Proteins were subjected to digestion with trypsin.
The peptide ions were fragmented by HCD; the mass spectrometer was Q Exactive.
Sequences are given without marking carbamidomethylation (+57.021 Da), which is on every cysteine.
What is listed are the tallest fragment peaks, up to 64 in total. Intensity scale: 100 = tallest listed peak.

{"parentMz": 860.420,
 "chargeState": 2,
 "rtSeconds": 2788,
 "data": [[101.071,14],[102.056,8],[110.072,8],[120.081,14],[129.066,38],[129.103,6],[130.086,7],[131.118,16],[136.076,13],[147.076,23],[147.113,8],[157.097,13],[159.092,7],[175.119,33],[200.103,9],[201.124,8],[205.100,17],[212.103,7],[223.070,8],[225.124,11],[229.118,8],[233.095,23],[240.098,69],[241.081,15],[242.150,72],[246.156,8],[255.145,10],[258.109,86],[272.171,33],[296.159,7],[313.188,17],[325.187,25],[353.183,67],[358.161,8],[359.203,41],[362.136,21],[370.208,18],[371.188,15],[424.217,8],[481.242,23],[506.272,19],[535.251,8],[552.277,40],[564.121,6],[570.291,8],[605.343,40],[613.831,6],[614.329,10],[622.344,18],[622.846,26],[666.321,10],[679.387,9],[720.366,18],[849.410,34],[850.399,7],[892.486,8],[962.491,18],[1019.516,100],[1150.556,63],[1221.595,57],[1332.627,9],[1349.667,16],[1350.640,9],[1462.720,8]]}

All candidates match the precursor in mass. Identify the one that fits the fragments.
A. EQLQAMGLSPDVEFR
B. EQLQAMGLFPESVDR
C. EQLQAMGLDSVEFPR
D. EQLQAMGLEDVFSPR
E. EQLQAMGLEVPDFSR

D fits best. b and y ions matched: 11 for A, 11 for B, 12 for C, 14 for D and 12 for E.

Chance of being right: 0.99
What each peak is: 175.119 [y1+], 272.171 [y2+], 359.203 [y3+], 506.272 [y4+], 605.343 [y5+], 720.366 [y6+], 849.410 [y7+], 962.491 [y8+], 1019.516 [y9+], 1150.556 [y10+], 1221.595 [y11+], 258.109 [b2+], 371.188 [b3+], 570.291 [b5+], 255.145 [y2-NH3+], 1332.627 [y12-NH3+], 666.321 [y12-H2O++], 240.098 [b2-H2O+], 241.081 [b2-NH3+], 353.183 [b3-H2O+], 481.242 [b4-H2O+], 552.277 [b5-H2O+], 102.056 [a1+], 200.103 [internal QA], 242.150 [internal QL], 313.188 [internal LQA], 358.161 [internal LED], 370.208 [internal QLQ], 101.071 [imm(Q)], 120.081 [imm(F)]